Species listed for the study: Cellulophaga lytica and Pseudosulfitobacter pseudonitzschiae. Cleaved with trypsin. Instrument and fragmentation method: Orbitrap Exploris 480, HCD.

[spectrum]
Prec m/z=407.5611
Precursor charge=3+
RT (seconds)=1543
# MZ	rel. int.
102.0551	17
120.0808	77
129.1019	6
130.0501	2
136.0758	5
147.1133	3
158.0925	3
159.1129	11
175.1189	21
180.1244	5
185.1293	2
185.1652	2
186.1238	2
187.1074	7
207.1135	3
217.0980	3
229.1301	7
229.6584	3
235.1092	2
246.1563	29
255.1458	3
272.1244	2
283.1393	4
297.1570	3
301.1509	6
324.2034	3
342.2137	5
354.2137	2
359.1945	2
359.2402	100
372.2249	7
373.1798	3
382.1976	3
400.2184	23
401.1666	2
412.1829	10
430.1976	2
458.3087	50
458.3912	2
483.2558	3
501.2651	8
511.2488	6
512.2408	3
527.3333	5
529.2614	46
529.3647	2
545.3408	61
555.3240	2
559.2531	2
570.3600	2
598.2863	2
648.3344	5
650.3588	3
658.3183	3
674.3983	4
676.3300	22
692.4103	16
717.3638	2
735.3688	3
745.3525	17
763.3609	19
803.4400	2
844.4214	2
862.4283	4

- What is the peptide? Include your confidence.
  {"KGDVEFSVLAR": "99%"}

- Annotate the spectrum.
  y1 (175.1189); y2 (246.1563); y3 (359.2402); y3++ (180.1244); y4 (458.3087); y4++ (229.6584); y5 (545.3408); y6 (692.4103); b2 (186.1238); b3 (301.1509); b4 (400.2184); b5 (529.2614); b6 (676.3300); b7 (763.3609); b8 (862.4283); y1-NH3 (158.0925); y2-NH3 (229.1301); y3-NH3 (342.2137); y5-H2O (527.3333); y6-H2O (674.3983); y7-H2O (803.4400); b3-H2O (283.1393); b5-H2O (511.2488); b5-NH3 (512.2408); b6-H2O (658.3183); b7-H2O (745.3525); b7-H2O++ (373.1798); b8-H2O (844.4214); a4 (372.2249); a5 (501.2651); a6 (648.3344); a7 (735.3688); internal SV-CO (159.1129); internal LA (185.1293); internal SV (187.1074); internal FS-CO (207.1135); internal FS-H2O (217.0980); internal FS (235.1092); internal GDV (272.1244); internal GDVE (401.1666); imm E (102.0551); imm F (120.0808)

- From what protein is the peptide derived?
  Periplasmic chaperone PpiD (Celly_0796, F0RCF1, Cellulophaga lytica), residues 384 to 394.